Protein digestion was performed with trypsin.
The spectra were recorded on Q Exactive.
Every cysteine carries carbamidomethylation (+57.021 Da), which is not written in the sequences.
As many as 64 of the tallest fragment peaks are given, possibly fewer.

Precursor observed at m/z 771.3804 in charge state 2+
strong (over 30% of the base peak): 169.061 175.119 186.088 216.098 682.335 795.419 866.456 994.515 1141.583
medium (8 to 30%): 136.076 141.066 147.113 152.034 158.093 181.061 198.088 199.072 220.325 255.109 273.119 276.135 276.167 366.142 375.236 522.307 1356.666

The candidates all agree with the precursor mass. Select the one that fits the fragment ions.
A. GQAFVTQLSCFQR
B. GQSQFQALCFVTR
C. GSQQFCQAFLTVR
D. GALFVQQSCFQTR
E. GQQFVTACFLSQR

The answer is B. The counts of b and y ions that match are 3 for A, 12 for B, 5 for C, 2 for D and 3 for E.

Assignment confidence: secure
Identified fragments: 158.093 [a2] | 169.061 [b2-NH3] | 175.119 [y1] | 186.088 [b2] | 198.088 [internal QS-H2O] | 216.098 [internal QS] | 255.109 [b3-H2O] | 273.119 [b3] | 276.135 [internal QF] | 276.167 [y2] | 375.236 [y3] | 522.307 [y4] | 682.335 [y5] | 795.419 [y6] | 866.456 [y7] | 994.515 [y8] | 1141.583 [y9] | 1356.666 [y11]